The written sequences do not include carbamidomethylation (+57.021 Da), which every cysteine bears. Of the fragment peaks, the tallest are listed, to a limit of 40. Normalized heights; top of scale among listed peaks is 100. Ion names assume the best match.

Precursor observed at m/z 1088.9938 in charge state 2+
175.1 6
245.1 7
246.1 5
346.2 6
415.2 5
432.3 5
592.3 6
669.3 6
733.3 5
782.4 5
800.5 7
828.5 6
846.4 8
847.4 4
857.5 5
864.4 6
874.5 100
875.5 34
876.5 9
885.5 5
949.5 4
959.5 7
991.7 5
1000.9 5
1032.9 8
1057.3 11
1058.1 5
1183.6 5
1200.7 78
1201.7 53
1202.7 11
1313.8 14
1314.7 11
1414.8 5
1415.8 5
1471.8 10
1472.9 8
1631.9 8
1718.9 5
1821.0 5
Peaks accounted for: 175.1 [y1]; 432.3 [y4]; 592.3 [y5]; 846.4 [b8-H2O]; 857.5 [y8-NH3]; 864.4 [b8]; 874.5 [y8]; 875.5 [y8 13C]; 949.5 [a9]; 959.5 [b9-H2O]; 1032.9 [y19++]; 1183.6 [y11-NH3]; 1200.7 [y11]; 1201.7 [y11 13C]; 1313.8 [y12]; 1314.7 [y12 13C]; 1414.8 [y13]; 1415.8 [y13 13C]; 1471.8 [y14]; 1472.9 [y14 13C]; 1631.9 [y15]; 1718.9 [y16]
Matches: {"LPM(ox)TSCGTLPNDPNACSVAR": 0.99}
Molecular formula: C87H145N27O32S3; Precursor error: +0.9 ppm; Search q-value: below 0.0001; Source protein: Protein kinase (TGME49_231070, S8F667); Position in protein: 1135-1154; Order not fixed by the main ion series: P2-T4, P10-D12, P13-A15, S17-A19

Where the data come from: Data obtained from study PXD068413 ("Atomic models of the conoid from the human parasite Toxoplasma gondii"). Species: Toxoplasma gondii. Proteins were digested with trypsin. Instrument of acquisition: Orbitrap Eclipse. Fragment tolerance: 0.5 m/z.